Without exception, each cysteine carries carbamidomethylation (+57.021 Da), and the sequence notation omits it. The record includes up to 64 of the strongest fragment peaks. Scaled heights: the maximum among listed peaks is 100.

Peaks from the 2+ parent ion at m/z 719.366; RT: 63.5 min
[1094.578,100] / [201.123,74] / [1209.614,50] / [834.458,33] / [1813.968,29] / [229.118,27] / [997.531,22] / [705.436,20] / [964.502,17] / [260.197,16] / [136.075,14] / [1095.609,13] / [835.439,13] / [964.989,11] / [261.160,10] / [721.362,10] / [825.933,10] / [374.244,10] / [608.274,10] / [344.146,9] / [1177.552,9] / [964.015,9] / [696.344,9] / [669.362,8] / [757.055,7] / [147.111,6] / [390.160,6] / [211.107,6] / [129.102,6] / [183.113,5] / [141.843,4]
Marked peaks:
| m/z | ion |
|---|---|
| 147.111 | y1+ |
| 261.160 | y2+ |
| 374.244 | y3+ |
| 705.436 | y6+ |
| 834.458 | y7+ |
| 997.531 | y8+ |
| 1094.578 | y9+ |
| 1209.614 | y10+ |
| 229.118 | b2+ |
| 344.146 | b3+ |
| 129.102 | y1-H2O+ |
| 211.107 | b2-H2O+ |
| 201.123 | a2+ |
| 608.274 | int PYEAF |
| 136.075 | imm. Y |
Candidates:
1. DIDPYEAFILNK | 0.99
Chemical formula: C67H100N14O21; Monoisotopic mass: 1436.7187 Da; Explained intensity: 69%; From protein: Arginase (Arg, O76895)

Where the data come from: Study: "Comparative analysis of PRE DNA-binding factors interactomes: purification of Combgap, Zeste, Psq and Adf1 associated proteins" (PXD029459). Sample source (organism): Drosophila melanogaster. Experimental condition: strain: S2 cells; material: nuclear extract; extract: immunoprecipitation eluate. Digestion protease: trypsin. Data acquired on Orbitrap Fusion Lumos.